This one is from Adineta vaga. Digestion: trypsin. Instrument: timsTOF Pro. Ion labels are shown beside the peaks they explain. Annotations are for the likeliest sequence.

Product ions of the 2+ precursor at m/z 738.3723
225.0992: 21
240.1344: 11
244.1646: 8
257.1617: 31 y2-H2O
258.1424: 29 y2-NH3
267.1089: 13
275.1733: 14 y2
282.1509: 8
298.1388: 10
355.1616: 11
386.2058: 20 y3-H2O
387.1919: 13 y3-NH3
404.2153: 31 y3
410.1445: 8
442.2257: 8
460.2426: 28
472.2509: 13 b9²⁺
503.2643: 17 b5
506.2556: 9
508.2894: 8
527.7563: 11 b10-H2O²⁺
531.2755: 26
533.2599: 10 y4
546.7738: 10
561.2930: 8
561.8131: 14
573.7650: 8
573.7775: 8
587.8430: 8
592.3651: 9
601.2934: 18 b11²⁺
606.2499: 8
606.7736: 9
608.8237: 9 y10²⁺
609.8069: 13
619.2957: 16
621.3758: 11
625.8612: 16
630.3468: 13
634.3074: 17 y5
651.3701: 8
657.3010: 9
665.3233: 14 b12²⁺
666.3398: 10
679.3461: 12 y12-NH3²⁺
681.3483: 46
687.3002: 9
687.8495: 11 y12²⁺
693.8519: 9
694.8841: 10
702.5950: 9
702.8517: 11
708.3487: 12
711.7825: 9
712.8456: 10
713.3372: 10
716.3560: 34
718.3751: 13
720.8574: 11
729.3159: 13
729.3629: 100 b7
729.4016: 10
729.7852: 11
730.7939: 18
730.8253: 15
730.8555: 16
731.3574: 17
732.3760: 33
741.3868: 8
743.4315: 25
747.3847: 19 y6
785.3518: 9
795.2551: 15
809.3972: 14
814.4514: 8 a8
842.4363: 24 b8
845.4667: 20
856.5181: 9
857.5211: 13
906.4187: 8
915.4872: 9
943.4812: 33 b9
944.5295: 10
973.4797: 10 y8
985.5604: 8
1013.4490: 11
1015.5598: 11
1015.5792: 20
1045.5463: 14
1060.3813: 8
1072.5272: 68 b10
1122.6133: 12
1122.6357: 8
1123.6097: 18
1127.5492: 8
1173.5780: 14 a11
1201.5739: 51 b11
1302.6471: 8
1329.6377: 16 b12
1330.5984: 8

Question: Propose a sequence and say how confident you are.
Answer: TTGSRPELTEEQK (prob. 0.99)